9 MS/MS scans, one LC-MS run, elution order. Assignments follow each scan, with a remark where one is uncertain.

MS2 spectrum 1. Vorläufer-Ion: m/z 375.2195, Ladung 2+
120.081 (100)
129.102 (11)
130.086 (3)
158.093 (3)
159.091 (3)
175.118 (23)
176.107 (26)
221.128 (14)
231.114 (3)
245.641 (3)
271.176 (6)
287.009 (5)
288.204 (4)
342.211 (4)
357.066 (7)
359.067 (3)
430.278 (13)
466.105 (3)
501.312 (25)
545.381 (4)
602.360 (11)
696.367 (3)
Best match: FTAAALR
Assignment confidence: near certain
Lower-ranked matches: none
Matched intensity: 74%
Protein match: N-acetyllactosaminide beta-1,3-N-acetylglucosaminyltransferase 3 (B3GNT3, Q9Y2A9)
Residues: 278-284
What each peak is: y1 at 175.118; y2 at 288.204; y4 at 430.278; y5 at 501.312; y6 at 602.360; y1-NH3 at 158.093; y2-NH3 at 271.176; y3-NH3 at 342.211; b2-H2O at 231.114; a2 at 221.128; immonium F at 120.081

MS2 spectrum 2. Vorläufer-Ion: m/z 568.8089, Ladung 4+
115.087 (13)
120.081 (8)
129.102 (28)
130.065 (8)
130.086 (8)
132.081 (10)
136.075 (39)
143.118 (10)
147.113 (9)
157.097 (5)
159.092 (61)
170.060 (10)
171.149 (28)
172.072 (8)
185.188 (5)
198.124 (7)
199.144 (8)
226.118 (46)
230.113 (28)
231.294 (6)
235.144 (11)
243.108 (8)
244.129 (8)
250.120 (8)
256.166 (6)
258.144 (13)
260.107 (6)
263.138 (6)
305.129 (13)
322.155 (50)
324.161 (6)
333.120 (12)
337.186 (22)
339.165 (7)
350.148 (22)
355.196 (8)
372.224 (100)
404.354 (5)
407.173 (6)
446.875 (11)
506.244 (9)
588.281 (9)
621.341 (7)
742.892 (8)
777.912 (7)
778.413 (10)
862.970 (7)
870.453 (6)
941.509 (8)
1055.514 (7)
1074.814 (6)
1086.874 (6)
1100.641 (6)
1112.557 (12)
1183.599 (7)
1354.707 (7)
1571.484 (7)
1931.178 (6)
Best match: WYVVGLAGNAILREDKDPQK
Assignment confidence: very likely
Lower-ranked matches: none
Matched intensity: 63%
Protein match: Neutrophil gelatinase-associated lipocalin (LCN2, P80188)
Residues: 51-70
What each peak is: y1 at 147.113; y3 at 372.224; y4++ at 244.129; y10++ at 621.341; y14++ at 777.912; y16++ at 862.970; b2 at 350.148; y1-H2O at 129.102; y1-NH3 at 130.086; y2-NH3 at 258.144; y3-NH3 at 355.196; a2 at 322.155; VG internal at 157.097; VV-CO internal at 171.149; GN internal at 172.072; PQ-CO internal at 198.124; VV internal at 199.144; PQ internal at 226.118; YV-CO internal at 235.144; AGN internal at 243.108; VVG internal at 256.166; YV internal at 263.138; immonium Y at 136.075; immonium W at 159.092; y14++ isotope at 778.413

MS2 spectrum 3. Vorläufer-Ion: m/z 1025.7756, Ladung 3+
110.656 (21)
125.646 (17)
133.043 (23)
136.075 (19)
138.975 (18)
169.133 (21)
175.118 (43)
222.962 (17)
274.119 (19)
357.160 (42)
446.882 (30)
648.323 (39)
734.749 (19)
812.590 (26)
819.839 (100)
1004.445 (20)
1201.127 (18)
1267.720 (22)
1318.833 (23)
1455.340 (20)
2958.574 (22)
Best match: C[Carbamidomethyl]PVTYGQC[Carbamidomethyl]LMLNPPNFC[Carbamidomethyl]EMDGQC[Carbamidomethyl]KR
Assignment confidence: toss-up
Lower-ranked matches: none
What each peak is: y1 at 175.118; y5 at 648.323; y13++ at 819.839; b3 at 357.160; a1 at 133.043; C[Carbamidomethyl]L internal at 274.119; immonium Y at 136.075

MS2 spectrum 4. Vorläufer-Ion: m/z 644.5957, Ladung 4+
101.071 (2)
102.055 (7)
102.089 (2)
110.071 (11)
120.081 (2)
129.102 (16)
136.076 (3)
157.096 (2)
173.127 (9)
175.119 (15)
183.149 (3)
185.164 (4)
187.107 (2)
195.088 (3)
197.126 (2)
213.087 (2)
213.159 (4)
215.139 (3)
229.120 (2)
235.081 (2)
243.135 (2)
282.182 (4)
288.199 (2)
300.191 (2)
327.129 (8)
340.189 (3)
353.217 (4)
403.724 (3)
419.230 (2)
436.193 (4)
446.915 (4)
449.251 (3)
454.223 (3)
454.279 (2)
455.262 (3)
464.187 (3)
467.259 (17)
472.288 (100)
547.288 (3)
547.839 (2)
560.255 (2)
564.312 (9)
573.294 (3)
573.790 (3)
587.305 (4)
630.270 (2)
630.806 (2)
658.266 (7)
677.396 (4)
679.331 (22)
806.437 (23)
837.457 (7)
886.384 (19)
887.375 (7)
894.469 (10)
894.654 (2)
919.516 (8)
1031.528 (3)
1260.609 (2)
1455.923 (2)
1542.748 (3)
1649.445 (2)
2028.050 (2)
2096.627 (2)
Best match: [Gln->pyro-Glu]-QLKNPLEIVSIPDNHGHIDPSLR
Assignment confidence: near certain
Lower-ranked matches: none
Matched intensity: 76%
Protein match: Retinoic acid receptor responder protein 1 (RARRES1, P49788)
Residues: 167-189
What each peak is: y1 at 175.119; y2 at 288.199; y4 at 472.288; y5 at 587.305; y7 at 837.457; y7++ at 419.230; y8 at 894.469; y9 at 1031.528; y10++ at 573.294; y11 at 1260.609; y11++ at 630.806; y12++ at 679.331; b3 at 353.217; b4 at 467.259; b5 at 564.312; b6 at 677.396; b7 at 806.437; b7++ at 403.724; b8 at 919.516; y4-H2O at 454.279; y4-NH3 at 455.262; b4-H2O at 449.251; b5-NH3 at 547.288; a2 at 197.126; IV-CO internal at 185.164; VS internal at 187.107; HG internal at 195.088; PD internal at 213.087; IV internal at 213.159; LE-CO internal at 215.139; LE internal at 243.135; IVS-H2O internal at 282.182; IVS internal at 300.191; PDN internal at 327.129; PDNH internal at 464.187; PDNHGH internal at 658.266; immonium Q at 101.071; immonium E at 102.055; immonium H at 110.071

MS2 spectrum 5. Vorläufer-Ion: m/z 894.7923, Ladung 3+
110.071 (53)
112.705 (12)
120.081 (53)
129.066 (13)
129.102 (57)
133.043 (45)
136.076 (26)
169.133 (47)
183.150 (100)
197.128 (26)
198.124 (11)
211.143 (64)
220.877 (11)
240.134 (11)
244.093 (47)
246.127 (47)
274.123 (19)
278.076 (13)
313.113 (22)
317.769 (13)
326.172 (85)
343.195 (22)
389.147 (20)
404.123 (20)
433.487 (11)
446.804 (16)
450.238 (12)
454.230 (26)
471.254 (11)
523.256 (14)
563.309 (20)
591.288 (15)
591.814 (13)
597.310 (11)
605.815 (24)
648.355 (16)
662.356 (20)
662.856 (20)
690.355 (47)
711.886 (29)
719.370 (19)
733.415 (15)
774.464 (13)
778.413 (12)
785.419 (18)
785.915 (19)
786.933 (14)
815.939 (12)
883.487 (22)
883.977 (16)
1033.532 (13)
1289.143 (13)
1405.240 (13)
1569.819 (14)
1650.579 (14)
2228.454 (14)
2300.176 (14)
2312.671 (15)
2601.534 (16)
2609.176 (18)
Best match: FSKSLGLPENHIVFPVPIDQC[Carbamidomethyl]IDG
Assignment confidence: very likely
Lower-ranked matches: none
Matched intensity: 40%
Protein match: Neutrophil gelatinase-associated lipocalin (LCN2, P80188)
Residues: 175-198
What each peak is: b4 at 450.238; b5 at 563.309; b7 at 733.415; b11++ at 605.815; b12++ at 662.356; b13++ at 711.886; b14 at 1569.819; b14++ at 785.419; b16++ at 883.487; b9-H2O++ at 471.254; b11-NH3++ at 597.310; PID internal at 326.172; C[Carbamidomethyl]ID internal at 389.147; DQC[Carbamidomethyl] internal at 404.123; PENHI internal at 591.288; PENHIV internal at 690.355; immonium H at 110.071; immonium F at 120.081; immonium C(cam) at 133.043; b12++ isotope at 662.856; b14++ isotope at 785.915

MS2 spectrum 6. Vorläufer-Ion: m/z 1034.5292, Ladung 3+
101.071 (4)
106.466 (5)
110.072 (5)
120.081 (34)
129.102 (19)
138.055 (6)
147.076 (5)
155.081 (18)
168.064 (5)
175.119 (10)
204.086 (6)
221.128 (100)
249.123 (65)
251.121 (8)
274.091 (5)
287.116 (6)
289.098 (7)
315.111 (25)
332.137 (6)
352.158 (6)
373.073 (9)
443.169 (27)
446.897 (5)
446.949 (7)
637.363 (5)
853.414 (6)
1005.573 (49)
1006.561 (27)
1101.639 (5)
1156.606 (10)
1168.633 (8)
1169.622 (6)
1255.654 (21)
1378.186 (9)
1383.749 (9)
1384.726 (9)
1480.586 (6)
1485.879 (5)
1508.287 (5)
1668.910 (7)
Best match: TFVPGC[Carbamidomethyl]QPGEFTLGNIKSYPGLTSYLVR
Assignment confidence: very likely
Lower-ranked matches: none
Matched intensity: 71%
Protein match: Neutrophil gelatinase-associated lipocalin (LCN2, P80188)
Residues: 102-129
What each peak is: y1 at 175.119; y5 at 637.363; y9 at 1005.573; y10 at 1168.633; y11 at 1255.654; y12 at 1383.749; y21++ at 1156.606; b2 at 249.123; y18-NH3++ at 1006.561; a2 at 221.128; PG internal at 155.081; PGC[Carbamidomethyl] internal at 315.111; PGC[Carbamidomethyl]Q internal at 443.169; immonium Q at 101.071; immonium F at 120.081

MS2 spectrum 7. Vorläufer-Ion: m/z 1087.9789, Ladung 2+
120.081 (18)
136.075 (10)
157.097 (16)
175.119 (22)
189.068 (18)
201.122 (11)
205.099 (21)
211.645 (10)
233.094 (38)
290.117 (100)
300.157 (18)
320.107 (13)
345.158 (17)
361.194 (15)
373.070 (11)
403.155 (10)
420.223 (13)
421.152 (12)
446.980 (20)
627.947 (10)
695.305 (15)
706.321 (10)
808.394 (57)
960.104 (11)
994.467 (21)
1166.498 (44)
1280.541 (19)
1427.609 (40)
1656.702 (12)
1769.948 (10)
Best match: TMGMVDIFNGDADLSGMTGSR
Assignment confidence: near certain
Lower-ranked matches: none
Matched intensity: 73%
Protein match: Serpin B3 (SERPINB3, P29508)
Residues: 301-321
What each peak is: y1 at 175.119; y4 at 420.223; y7 at 695.305; y8 at 808.394; y10 at 994.467; y12 at 1166.498; y13 at 1280.541; y14 at 1427.609; b2 at 233.094; b3 at 290.117; b4 at 421.152; b4-H2O at 403.155; a2 at 205.099; MG internal at 189.068; LS internal at 201.122; MGM internal at 320.107; immonium F at 120.081

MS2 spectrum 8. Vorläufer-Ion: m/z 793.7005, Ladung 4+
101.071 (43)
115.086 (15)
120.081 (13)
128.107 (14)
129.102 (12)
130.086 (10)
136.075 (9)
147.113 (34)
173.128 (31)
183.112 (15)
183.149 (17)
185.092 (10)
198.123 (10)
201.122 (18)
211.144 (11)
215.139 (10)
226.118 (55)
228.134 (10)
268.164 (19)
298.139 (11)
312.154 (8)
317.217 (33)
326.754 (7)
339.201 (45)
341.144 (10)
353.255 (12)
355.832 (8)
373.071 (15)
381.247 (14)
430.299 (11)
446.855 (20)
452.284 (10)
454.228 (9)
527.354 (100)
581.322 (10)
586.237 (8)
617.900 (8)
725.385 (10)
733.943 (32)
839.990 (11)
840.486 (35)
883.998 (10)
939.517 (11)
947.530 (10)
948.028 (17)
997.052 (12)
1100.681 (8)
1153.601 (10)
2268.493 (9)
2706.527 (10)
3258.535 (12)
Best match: VTDPQLLELGLVQSPDGHRLYVTIPLGIK
Assignment confidence: very likely
Lower-ranked matches: none
Matched intensity: 58%
Protein match: BPI fold-containing family A member 1 (BPIFA1, Q9NP55)
Residues: 110-138
What each peak is: y1 at 147.113; y3 at 317.217; y4 at 430.299; y5 at 527.354; y13++ at 733.943; y15++ at 839.990; y17++ at 947.530; y18++ at 997.052; b2 at 201.122; y1-H2O at 129.102; y1-NH3 at 130.086; b2-H2O at 183.112; b3-H2O at 298.139; a2 at 173.128; PLG internal at 268.164; PQL internal at 339.201; DPQ internal at 341.144; IPLG internal at 381.247; PQLL internal at 452.284; DPQL internal at 454.228; immonium Q at 101.071; immonium Y at 136.075; y17++ isotope at 948.028

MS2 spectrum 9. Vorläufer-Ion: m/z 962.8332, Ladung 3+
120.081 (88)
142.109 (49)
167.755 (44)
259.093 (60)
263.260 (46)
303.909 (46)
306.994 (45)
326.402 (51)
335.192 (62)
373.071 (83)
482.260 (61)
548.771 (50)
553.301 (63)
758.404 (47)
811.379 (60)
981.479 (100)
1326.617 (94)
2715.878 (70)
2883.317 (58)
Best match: FSISRDYNLNDILLQLGIEEAFTSK
Assignment confidence: very likely
Lower-ranked matches: none
Matched intensity: 46%
Protein match: Alpha-1-antichymotrypsin (SERPINA3, P01011)
Residues: 316-340
What each peak is: y3 at 335.192; y4 at 482.260; y5 at 553.301; y7 at 811.379; y9 at 981.479; b9++ at 548.771; EE internal at 259.093; immonium F at 120.081

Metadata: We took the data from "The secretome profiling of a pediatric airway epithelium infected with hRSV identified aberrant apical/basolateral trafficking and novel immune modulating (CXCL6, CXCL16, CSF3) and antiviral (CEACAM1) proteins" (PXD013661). In terms of species, the sample is from Homo sapiens. Secretome of well-differentiated pediatric bronchial epithelial cultures was profiled after hRSV infection or mock infection. Apical and basolateral secretions were collected at 96 hours post-infection from cultures of three donors and compared by label-free proteomics. Sample conditions: material: well-differentiated pediatric bronchial epithelial cell culture secretome; time: 96 hours post-infection. The protease here was trypsin. Run on Q Exactive, fragmented with HCD.